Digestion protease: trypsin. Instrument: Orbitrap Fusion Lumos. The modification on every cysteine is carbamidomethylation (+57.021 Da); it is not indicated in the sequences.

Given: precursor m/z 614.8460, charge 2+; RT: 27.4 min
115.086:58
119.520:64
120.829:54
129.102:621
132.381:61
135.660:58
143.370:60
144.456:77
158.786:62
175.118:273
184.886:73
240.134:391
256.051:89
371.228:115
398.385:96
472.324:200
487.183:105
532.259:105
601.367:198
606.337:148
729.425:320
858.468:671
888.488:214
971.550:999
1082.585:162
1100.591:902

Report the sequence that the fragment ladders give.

The precursor has m/z 614.8460 and charge 2+, which gives a neutral mass of 1227.677 Da.

Stepping through the y ions from the C-terminus, beginning from water plus a proton (19.018):
y1 175.118: +156.100 = R
y ion 472.324: +297.206 = a gap that this step does not resolve
y ion 601.367: +129.043 = E
y ion 729.425: +128.058 = Q
y ion 858.468: +129.043 = E
y ion 971.550: +113.082 = L/I
y ion 1100.591: +129.041 = E
Step from the final y ion to the whole peptide (MH+): 128.09 = K

Putting the steps together: KELEQE[297.206 Da]R. This is not a full sequence. Read L as L or I.

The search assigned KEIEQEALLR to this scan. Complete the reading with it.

ALL weighs 297.205, for the gap of 297.206.
Its calculated mass is 1227.682 Da, and the precursor gives 1227.677.

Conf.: confident, 99%
Assignments:
175.118 → y1
472.324 → y4
601.367 → y5
729.425 → y6
858.468 → y7
971.550 → y8
1100.591 → y9
371.228 → b3
1082.585 → y9-H2O
240.134 → b2-H2O
606.337 → precursor-NH3(2+)